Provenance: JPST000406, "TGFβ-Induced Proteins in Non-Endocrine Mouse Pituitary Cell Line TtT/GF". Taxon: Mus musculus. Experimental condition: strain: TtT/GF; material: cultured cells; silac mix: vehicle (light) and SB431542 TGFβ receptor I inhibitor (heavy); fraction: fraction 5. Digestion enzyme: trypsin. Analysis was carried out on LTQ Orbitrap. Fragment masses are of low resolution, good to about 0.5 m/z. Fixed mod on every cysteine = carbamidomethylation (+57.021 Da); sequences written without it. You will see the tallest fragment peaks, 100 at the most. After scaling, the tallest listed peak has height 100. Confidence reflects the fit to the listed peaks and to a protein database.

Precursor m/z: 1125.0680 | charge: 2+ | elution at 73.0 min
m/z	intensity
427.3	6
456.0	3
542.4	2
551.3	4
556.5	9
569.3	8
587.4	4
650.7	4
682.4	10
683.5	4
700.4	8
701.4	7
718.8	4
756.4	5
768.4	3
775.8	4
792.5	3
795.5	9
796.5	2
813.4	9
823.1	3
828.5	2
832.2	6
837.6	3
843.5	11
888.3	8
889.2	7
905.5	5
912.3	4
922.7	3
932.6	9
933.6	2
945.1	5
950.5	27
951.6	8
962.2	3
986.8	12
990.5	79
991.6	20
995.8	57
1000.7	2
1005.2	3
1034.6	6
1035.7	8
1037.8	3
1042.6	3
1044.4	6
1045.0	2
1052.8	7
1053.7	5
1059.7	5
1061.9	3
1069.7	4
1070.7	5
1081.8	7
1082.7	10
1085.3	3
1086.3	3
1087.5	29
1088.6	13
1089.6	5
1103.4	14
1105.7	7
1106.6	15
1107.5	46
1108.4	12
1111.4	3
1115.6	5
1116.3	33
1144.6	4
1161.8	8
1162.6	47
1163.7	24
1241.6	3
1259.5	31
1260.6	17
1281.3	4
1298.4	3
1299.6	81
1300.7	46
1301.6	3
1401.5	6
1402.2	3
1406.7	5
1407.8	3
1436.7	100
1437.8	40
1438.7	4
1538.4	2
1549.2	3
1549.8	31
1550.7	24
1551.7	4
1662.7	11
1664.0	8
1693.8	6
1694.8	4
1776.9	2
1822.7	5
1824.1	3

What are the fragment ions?
1436.7 -> y12 | 1299.6 -> y11 | 990.5 -> y8 | 995.8 -> y17^2+ | 1162.6 -> y10 | 1300.7 -> y11 M+1 | 1437.8 -> y12 M+1 | 1116.3 -> precursor-18^2+ | 1549.8 -> y13 | 1259.5 -> b12 | 1087.5 -> b10 or y9-18 | 950.5 -> b9 | 1163.7 -> y10 M+1 | 1550.7 -> y13 M+1 | 991.6 -> y8 M+1 | 1260.6 -> b12 M+1 | 986.8 -> y17-18^2+ | 1662.7 -> y14 | 843.5 -> y7 | 682.4 -> b7-18 | 795.5 -> b8-18 | 813.4 -> b8 | 932.6 -> b9-18 | 556.5 -> y4 | 951.6 -> b9 M+1 | 569.3 -> b6-18 | 700.4 -> b7 | 1105.7 -> y9 | 1693.8 -> b16 | 427.3 -> y3 | 945.1 -> y16^2+ | 756.4 -> y6 | 1406.7 -> b13 | 718.8 -> y12^2+ | 1694.8 -> b16 M+1 | 587.4 -> b6 | 683.5 -> b7-18 M+1 | 1241.6 -> b12-18 | 1407.8 -> b13 M+1 | 933.6 -> b9-18 M+1

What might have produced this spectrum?
- SGDTLLLLHHGDFSAEEVFR(+6.02) [very high, 99%]

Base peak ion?
Assignment for m/z 1436.7: y12, i.e. the last 12 residues (HHGDFSAEEVFR), charge 1+.

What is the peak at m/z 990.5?
At m/z 990.5: y8, corresponding to the last 8 residues (FSAEEVFR), charge 1+.